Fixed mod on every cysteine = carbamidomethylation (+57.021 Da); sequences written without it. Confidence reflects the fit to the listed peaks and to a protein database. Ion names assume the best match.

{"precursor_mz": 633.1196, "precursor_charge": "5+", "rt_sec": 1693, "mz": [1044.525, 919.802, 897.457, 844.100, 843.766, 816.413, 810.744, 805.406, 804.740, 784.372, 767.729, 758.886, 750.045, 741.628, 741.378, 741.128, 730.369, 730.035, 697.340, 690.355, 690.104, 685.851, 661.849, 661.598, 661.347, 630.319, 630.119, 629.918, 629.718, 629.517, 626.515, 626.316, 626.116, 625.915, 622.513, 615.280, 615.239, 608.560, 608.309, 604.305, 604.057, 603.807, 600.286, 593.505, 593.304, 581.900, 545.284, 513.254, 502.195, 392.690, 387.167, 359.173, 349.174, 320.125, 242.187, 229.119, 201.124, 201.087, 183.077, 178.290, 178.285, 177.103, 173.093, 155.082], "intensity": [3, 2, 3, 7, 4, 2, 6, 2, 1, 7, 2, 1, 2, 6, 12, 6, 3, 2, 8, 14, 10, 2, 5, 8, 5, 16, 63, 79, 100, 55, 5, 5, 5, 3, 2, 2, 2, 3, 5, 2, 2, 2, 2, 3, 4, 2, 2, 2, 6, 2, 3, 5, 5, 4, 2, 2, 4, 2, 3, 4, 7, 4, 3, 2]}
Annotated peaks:
a2: 173.093
b2-H2O: 183.077
b2: 201.087
internal LS: 201.124
internal DL: 229.119
internal GFD: 320.125
y6++: 349.174
b4-H2O: 387.167
y7++: 392.690
b5-H2O: 502.195
y4: 513.254
y5: 600.286
b6-H2O: 615.280
precursor-H2O^5: 629.517
precursor-NH3^5: 629.718
precursor-NH3^5 13C: 629.918
precursor-NH3^5 13C2: 630.119
precursor-NH3^5 13C3: 630.319
y6: 697.340
y19+++: 730.035
y19+++ 13C: 730.369
y20+++: 767.729
y7: 784.372
y21+++: 810.744
y22+++: 843.766
y22+++ 13C: 844.100
y8: 897.457
y24+++: 919.802
y9: 1044.525
Sequence: EAGFDLVELHSAHGYLLHQFLSPSSNHR [90%]
Modifications: none
Chemical formula: C142H209N41O42
Monoisotopic mass: 3160.5479 Da
Precursor error: +4.3 ppm
Matched intensity: 73%
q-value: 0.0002
Neutral mass: 3160.562 Da

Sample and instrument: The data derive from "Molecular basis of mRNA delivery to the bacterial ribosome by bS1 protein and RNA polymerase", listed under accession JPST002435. The sample comes from Escherichia coli. The sample: fraction: peptide SEC fraction 6. Enzyme: trypsin. Spectra from Orbitrap Fusion Lumos, fragmentation method HCD.